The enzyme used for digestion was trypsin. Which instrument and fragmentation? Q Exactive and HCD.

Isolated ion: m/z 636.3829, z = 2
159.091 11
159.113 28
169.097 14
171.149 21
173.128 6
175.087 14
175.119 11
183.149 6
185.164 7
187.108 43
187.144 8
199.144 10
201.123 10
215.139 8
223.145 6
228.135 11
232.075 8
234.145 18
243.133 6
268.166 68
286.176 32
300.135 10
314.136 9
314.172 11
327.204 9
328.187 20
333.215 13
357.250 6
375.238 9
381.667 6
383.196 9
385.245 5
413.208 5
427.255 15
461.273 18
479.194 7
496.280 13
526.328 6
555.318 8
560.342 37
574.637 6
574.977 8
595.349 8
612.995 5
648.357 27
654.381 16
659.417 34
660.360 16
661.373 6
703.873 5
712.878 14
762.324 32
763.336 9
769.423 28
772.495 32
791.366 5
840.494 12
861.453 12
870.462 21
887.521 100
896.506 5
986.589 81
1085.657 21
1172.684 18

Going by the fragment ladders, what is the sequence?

The precursor m/z of 636.3829 at charge 2+ translates to a neutral mass of 1270.751 Da.

y ions in order from the C-terminus, measured from water plus a proton (19.018):
y2 234.145: +215.127 = a gap consistent with K + S
y3 333.215: +99.070 = V
y4 461.273: +128.058 = Q
y5 560.342: +99.069 = V
y7 772.495: +212.153 = a gap consistent with L/I + V
y8 887.521: +115.026 = D
y9 986.589: +99.068 = V
y10 1085.657: +99.068 = V
y11 1172.684: +87.027 = S
From the last y ion to the intact peptide (MH+): 99.07 = V

b series, reading in from the N-terminus, initial value a proton (1.007):
b2 187.108: +186.101 = a gap consistent with S + V
b3 286.176: +99.068 = V
b4 385.245: +99.069 = V

Result: VSVVD{212.153}VQV{215.127}, incomplete where a mass is shown.

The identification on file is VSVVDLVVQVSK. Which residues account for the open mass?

212.153 = LV (calculated 212.152)
215.127 = SK (calculated 215.127)
Total: 1270.750 Da calculated, 1270.751 Da from the precursor.

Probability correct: 0.99
Explained peaks:
159.11: a2
169.10: b2-H2O
171.15: internal VV-CO
187.11: b2
199.14: internal VV
228.14: internal VQ
234.15: y2
268.17: b3-H2O
286.18: b3
314.17: internal VVD
327.20: internal VVQ
328.19: internal VDL
333.22: y3
357.25: a4
385.25: b4
427.26: internal VVDL
461.27: y4
560.34: y5
595.35: b6-H2O
772.50: y7
887.52: y8
986.59: y9
1085.66: y10
1172.68: y11